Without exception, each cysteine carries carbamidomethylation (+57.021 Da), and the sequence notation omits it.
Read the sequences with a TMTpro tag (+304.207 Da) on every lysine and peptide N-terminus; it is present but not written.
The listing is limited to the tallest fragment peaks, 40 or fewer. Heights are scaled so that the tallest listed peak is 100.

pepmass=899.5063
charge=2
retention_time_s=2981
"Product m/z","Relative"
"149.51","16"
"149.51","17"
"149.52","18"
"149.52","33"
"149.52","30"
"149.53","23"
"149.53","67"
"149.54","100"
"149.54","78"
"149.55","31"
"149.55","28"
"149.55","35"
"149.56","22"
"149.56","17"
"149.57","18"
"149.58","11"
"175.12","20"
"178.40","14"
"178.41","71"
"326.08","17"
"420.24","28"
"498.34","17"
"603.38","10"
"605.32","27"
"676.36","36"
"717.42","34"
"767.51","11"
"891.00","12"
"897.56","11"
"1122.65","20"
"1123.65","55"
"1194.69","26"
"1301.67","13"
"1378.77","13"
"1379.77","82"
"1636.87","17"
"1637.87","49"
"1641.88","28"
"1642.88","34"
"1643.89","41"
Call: DGQAPEEVVAPLLR
Confidence in the match: 90%
Modifications: only the fixed ones; Elemental formula: C73[13C]7H133N19[15N]2O25; Matched intensity: 14%; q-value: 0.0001; Protein: Tubulin polyglutamylase complex subunit 1 (TPGS1, Q6ZTW0); Taxon: Homo sapiens; Precursor neutral mass: 1796.998 Da
Labelled peaks: {"y1": 175.12, "b1": 420.24, "y4": 498.34, "b3": 605.32, "b4": 676.36, "y7": 767.51, "y10": 1122.65, "y13": 1378.77}

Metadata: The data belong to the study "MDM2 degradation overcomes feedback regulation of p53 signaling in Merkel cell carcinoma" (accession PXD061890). Species sampled: Homo sapiens. The digest was prepared with trypsin. Which instrument and fragmentation? Orbitrap Fusion Lumos and HCD.